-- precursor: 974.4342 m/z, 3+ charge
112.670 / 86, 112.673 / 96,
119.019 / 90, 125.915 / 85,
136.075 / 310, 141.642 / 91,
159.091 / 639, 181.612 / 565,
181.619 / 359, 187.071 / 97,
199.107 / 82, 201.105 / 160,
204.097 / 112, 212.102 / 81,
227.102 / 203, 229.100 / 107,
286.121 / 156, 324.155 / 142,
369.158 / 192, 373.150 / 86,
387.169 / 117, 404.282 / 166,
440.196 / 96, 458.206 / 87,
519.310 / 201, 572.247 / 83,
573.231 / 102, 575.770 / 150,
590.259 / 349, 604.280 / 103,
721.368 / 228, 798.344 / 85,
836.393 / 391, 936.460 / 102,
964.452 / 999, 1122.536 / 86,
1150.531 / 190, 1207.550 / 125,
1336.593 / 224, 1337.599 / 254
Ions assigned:
* 136.08 = imm Y
* 159.09 = imm W
* 187.07 = y2-NH3+
* 199.11 = PE-CO internal
* 201.11 = PM-CO internal
* 204.10 = y2+
* 227.10 = PE internal
* 229.10 = PM internal
* 286.12 = PMG internal
* 324.16 = PEP internal
* 373.15 = WGE internal
* 387.17 = PMGT internal
* 404.28 = b1+
* 458.21 = PMGTA internal
* 519.31 = b2+
* 572.25 = y6-H2O+
* 573.23 = y6-NH3+
* 590.26 = y6+
* 721.37 = b4+
* 798.34 = y8-H2O+
* 836.39 = b5+
* 936.46 = a6+
* 964.45 = b6+
* 1122.54 = a7+
* 1150.53 = b7+
* 1207.55 = b8+
* 1336.59 = b9+
* 1337.60 = b9+ M+1
Top hit: [+304.2071]-VDSDDQWGEYSC[+57.0215]VFLPEPMGTAN
Conf.: 90%
Competing matches: none in contention
Modifications: a TMTpro tag on the N-terminus and carbamidomethylation on C12
Calculated monoisotopic mass: 2920.2856 Da
Mass error: -1.7 ppm
Bonds covered: 10 of 22
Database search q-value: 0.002
From protein: Basigin (BSG, P35613)
Residues: 192-214
Observed mass: 2920.281 Da
Specificity: one end was not made by the enzyme
Residues whose order the peaks leave open: S3-D4, Y10-E17, P18-T21, A22-N23

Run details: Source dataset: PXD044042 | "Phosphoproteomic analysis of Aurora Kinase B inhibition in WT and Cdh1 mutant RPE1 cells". Origin (species): Homo sapiens. Urea lysis, reduction/alkylation, LysC/trypsin digestion, TMT16 labelling, pooling, Fe-NTA phosphopeptide enrichment, StageTip desalting; hrMS2 on Orbitrap Eclipse (flow-through fractionated by basic reverse phase for RTS-SPS-MS3). Sample details: strain: RPE1; material: cells; tmt mix: wild type and Cdh1 mutant, barasertib and untreated. The peptides result from digestion with trypsin. The instrument was Orbitrap Eclipse, and the fragmentation method was HCD.